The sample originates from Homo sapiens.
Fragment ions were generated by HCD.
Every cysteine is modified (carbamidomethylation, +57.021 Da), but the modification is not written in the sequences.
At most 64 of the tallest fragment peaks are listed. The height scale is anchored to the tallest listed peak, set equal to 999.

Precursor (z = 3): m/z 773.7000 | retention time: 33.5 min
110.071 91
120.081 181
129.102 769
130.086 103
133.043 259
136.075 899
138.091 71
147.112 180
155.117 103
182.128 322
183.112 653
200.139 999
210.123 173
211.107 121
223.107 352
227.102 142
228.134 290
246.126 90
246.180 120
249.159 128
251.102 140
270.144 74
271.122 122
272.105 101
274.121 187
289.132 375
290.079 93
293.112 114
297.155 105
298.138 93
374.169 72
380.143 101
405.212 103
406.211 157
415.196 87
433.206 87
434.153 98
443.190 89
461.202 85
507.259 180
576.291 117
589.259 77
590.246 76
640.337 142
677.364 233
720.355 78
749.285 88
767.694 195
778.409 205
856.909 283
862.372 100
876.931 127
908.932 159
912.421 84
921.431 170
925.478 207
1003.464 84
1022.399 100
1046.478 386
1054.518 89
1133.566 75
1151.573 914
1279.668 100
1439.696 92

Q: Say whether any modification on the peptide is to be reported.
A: None to report.

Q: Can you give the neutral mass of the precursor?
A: 2318.078 Da = 3 × (m/z − 1.00728).

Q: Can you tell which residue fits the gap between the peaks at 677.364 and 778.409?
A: Delta = 101.045; match: threonine (T) (residue mass 101.048).

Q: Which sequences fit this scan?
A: QVSYECLCKPEFTGLTCVK (0.99)

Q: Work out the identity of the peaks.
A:
mz,ion
120.081,F immonium
129.102,y1-H2O
130.086,y1-NH3
133.043,C(cam) immonium
136.075,Y immonium
147.112,y1
200.139,a2
210.123,b2-H2O
211.107,b2-NH3
223.107,SY-CO internal
227.102,PE internal
228.134,b2
246.126,CL-CO internal
246.180,y2
251.102,SY internal
274.121,CL internal
289.132,CK internal
290.079,EC internal
293.112,YE internal
297.155,b3-H2O
298.138,b3-NH3
374.169,PEF internal
380.143,SYE internal
406.211,y3
434.153,CLC internal
461.202,b4-NH3
507.259,y4
576.291,y10^2
589.259,b5-H2O
590.246,b5-NH3
640.337,y11^2
677.364,y6
720.355,y12^2
749.285,b6-H2O
767.694,precursor-H2O^3
778.409,y7
856.909,y14^2
862.372,b7-H2O
912.421,y15-H2O^2
921.431,y15^2
925.478,y8
1022.399,b8-H2O
1046.478,y17^2
1054.518,y9
1133.566,y10-H2O
1151.573,y10
1279.668,y11
1439.696,y12

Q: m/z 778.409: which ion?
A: You are looking at y7 at m/z 778.409, which corresponds to the last 7 residues (TGLTCVK), charge 1+.